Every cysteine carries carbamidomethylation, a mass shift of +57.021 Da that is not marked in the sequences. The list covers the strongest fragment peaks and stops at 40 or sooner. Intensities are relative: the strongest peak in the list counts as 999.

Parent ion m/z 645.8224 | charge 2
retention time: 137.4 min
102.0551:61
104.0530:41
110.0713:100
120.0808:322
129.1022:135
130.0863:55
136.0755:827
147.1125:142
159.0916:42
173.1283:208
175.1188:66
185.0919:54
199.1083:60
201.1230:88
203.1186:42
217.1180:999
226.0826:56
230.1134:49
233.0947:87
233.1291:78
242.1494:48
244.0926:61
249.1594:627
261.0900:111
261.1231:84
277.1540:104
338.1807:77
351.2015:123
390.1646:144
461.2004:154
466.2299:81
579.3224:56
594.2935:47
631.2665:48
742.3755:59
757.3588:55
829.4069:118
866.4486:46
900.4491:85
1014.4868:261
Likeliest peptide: YINASYIDGFK [99%]
PTMs: none; Formula: C61H87N13O18; Calculated monoisotopic mass: 1289.6292 Da; Cleavages seen: 7 of 10; Taxon: Homo sapiens; Stretches of unproven order: Y1-I2, Y6-I7, G9-F10
Peak labels: 147.1125 y1, 351.2015 y3, 466.2299 y4, 742.3755 y6, 829.4069 y7, 900.4491 y8, 1014.4868 y9, 277.1540 b2, 129.1022 y1-H2O, 130.0863 y1-NH3, 249.1594 a2, 120.0808 immonium F, 136.0755 immonium Y

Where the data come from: Species: Homo sapiens. Sample conditions: material: peripheral blood mononuclear cell nuclear extract; treatment: none (nuclear proteome); extract: nuclear extract, FASP digest; method: label-free, SAX fractionation; fraction: SAX pH 6. Fragmentation = HCD.